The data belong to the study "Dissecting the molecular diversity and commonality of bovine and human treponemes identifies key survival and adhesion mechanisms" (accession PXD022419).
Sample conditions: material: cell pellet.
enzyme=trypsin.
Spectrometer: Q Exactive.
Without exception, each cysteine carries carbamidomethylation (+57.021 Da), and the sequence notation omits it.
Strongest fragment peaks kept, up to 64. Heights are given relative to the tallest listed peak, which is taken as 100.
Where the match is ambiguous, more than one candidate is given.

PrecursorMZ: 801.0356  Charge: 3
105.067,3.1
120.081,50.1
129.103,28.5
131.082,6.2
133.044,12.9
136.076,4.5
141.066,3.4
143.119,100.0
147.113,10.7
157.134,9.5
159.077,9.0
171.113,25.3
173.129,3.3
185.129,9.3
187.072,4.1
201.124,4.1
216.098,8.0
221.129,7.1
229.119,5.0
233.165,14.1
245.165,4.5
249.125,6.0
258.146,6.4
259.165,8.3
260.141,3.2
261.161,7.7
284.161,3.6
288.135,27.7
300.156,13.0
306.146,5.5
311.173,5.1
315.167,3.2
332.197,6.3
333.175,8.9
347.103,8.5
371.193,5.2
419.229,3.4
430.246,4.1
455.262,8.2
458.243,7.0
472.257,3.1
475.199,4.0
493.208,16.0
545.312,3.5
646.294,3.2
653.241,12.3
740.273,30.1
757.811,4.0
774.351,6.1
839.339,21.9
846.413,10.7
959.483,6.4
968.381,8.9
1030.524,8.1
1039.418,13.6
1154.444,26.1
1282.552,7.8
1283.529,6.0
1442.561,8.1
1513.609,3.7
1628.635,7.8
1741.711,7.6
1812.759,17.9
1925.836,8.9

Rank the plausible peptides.
#1 GIGTFIALDACKDAEVSCCGEK - 0.99

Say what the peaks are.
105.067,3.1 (unassigned)
120.081,50.1 (imm F)
129.103,28.5 (y1-H2O)
131.082,6.2 (internal GT-CO)
133.044,12.9 (imm C(cam))
136.076,4.5 (unassigned)
141.066,3.4 (internal GT-H2O)
143.119,100.0 (a2)
147.113,10.7 (y1)
157.134,9.5 (internal IA-CO)
159.077,9.0 (internal GT)
171.113,25.3 (b2)
173.129,3.3 (unassigned)
185.129,9.3 (internal IA)
187.072,4.1 (internal DA)
201.124,4.1 (internal LD-CO)
216.098,8.0 (unassigned)
221.129,7.1 (internal TF-CO)
229.119,5.0 (internal LD)
233.165,14.1 (internal FI-CO)
245.165,4.5 (unassigned)
249.125,6.0 (internal TF)
258.146,6.4 (y2-H2O)
259.165,8.3 (unassigned)
260.141,3.2 (unassigned)
261.161,7.7 (internal FI)
284.161,3.6 (unassigned)
288.135,27.7 (internal GTF-H2O)
300.156,13.0 (internal ALD)
306.146,5.5 (internal GTF)
311.173,5.1 (b4-H2O)
315.167,3.2 (y3-H2O)
332.197,6.3 (internal FIA)
333.175,8.9 (y3)
347.103,8.5 (internal DAC)
371.193,5.2 (internal ALDA)
419.229,3.4 (internal IGTF)
430.246,4.1 (unassigned)
455.262,8.2 (unassigned)
458.243,7.0 (b5-H2O)
472.257,3.1 (unassigned)
475.199,4.0 (y4-H2O)
493.208,16.0 (y4)
545.312,3.5 (unassigned)
646.294,3.2 (unassigned)
653.241,12.3 (y5)
740.273,30.1 (y6)
757.811,4.0 (unassigned)
774.351,6.1 (unassigned)
839.339,21.9 (y7)
846.413,10.7 (unassigned)
959.483,6.4 (unassigned)
968.381,8.9 (y8)
1030.524,8.1 (unassigned)
1039.418,13.6 (y9)
1154.444,26.1 (y10)
1282.552,7.8 (y11)
1283.529,6.0 (unassigned)
1442.561,8.1 (y12)
1513.609,3.7 (y13)
1628.635,7.8 (y14)
1741.711,7.6 (y15)
1812.759,17.9 (y16)
1925.836,8.9 (y17)

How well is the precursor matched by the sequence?
Theoretical m/z 801.0326; mass error +3.7 ppm.

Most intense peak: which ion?
The annotation at m/z 143.119 is a2, which stands for the first 2 residues (GI), charge 1+, minus CO.

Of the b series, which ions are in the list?
b2.

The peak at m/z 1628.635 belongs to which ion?
m/z 1628.635 is assigned as y14, that is, the last 14 residues (DACKDAEVSCCGEK), charge 1+.